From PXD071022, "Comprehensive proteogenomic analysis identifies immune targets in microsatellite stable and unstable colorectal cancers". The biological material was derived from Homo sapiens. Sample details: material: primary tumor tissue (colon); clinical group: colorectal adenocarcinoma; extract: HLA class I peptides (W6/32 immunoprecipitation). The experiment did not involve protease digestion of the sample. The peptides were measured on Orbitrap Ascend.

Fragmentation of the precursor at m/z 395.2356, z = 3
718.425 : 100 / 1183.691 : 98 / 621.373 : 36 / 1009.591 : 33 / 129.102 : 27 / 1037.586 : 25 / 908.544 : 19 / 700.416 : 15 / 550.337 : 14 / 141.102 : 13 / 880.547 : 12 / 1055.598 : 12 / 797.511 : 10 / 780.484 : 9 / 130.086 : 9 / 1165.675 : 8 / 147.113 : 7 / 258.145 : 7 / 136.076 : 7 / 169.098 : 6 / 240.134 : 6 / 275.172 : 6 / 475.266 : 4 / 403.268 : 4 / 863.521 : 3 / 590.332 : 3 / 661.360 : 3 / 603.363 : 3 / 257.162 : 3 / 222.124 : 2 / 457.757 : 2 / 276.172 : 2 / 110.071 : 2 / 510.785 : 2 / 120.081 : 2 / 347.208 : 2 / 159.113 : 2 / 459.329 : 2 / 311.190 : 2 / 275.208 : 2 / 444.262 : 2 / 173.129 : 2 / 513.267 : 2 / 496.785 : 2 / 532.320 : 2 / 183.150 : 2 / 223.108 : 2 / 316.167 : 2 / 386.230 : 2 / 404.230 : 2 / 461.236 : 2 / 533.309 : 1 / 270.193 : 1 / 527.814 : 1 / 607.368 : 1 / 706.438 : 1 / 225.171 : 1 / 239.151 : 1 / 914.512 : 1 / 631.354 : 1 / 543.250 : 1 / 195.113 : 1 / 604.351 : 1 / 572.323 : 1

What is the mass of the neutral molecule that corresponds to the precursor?
Computed: 1182.685 Da. Method: (m/z − 1.00728) × 3.

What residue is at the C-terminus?
The residue is lysine (K).

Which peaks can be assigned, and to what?
129.102 y1-H2O
130.086 y1-NH3
147.113 y1
258.145 y2-H2O
270.193 b2
457.757 y8²⁺
461.236 y4
510.785 b9-NH3²⁺
607.368 b5-NH3
706.438 b6-NH3
780.484 b7
880.547 a8
908.544 b8
914.512 y8
1009.591 a9
1037.586 b9
1183.691 prec

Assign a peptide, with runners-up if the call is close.
RIPRTVGQEK
Posterior probability: 0.99
Competing matches: none

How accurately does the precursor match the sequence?
Calculated m/z 395.2350 implies an error of +1.4 ppm.